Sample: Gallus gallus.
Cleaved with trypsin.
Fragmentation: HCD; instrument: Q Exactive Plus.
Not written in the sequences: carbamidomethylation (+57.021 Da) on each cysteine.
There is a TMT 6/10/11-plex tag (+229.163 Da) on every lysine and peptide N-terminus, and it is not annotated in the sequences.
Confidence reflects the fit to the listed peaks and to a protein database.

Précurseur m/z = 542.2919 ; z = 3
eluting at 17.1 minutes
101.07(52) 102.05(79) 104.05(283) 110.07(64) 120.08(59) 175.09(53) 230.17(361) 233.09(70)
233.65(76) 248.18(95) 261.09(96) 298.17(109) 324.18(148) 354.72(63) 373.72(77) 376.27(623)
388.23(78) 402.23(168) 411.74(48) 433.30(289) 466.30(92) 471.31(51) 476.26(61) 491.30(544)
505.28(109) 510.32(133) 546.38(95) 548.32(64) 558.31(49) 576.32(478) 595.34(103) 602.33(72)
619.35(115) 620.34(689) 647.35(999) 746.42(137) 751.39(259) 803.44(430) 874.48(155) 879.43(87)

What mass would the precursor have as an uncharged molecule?
First m/z − 1.00728, then × 3: 1623.854 Da.

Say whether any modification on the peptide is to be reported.
No.

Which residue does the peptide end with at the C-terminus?
Lysine (K).

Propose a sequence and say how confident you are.
STSAAVGAMEDK, probability 0.99

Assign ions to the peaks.
376.27 y1
491.30 y2
620.34 y3
751.39 y4
879.43 y6
505.28 b3
576.32 b4
647.35 b5
746.42 b6
803.44 b7
874.48 b8
602.33 y3-H2O
558.31 b4-H2O
548.32 a4
233.09 int ME-CO
261.09 int ME
102.05 immonium E
104.05 immonium M
230.17 tag ion

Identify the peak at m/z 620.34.
At m/z 620.34: y3, corresponding to the last 3 residues (EDK), charge 1+.

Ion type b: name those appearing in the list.
b3, b4, b5, b6, b7 and b8.

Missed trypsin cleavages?
There are none.

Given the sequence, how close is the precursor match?
-0.3 ppm, based on a calculated m/z of 542.2921.